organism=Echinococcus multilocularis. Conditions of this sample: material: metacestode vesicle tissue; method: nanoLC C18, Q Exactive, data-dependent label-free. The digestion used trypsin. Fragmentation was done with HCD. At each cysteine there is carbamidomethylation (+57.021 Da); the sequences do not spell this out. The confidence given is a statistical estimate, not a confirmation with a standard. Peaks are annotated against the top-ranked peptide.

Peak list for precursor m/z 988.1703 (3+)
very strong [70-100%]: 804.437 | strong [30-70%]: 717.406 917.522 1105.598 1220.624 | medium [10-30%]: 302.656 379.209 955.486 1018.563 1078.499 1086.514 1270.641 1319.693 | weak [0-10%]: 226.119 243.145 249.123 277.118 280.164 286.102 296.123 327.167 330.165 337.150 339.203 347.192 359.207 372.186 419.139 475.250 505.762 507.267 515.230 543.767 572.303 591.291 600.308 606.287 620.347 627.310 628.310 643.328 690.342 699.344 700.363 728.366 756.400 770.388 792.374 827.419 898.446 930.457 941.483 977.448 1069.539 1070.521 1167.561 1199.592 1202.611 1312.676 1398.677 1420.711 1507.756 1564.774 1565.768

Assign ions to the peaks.
379.209 = y3 +GFR, 507.267 = y4 +Q, 620.347 = y5 +I, 717.406 = y6 +P, 359.207 = y6^2+, 804.437 = y7 +S, 917.522 = y8 +I, 1018.563 = y9 +T, 1105.598 = y10 +S, 1220.624 = y11 +D, 1319.693 = y12 +V, 1507.756 = y14 +ST, 1564.774 = y15 +G, 330.165 = b3 +TVE, 572.303 = b5 +NK, 827.419 = b8 +PTG, 898.446 = b9 +A, 955.486 = b10 +G, 1086.514 = b11 +M, 543.767 = b11^2+, 1199.592 = b12 +L, 600.308 = b12^2+, 1270.641 = b13 +A, 1398.677 = b14 +Q, 728.366 = b15^2+ +G, 1202.611 = y11-H2O, 591.291 = b12-H2O^2+, 627.310 = b13-NH3^2+, 243.145 = int NK, 327.167 = int PTGA, 339.203 = int PIQ, 372.186 = int ENK, 515.230 = int PTGAGM, 1565.768 = y15 isotope

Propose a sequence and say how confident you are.
TVENKPTGAGMLAQGSTVDSTISPIQGFR (confidence 99%)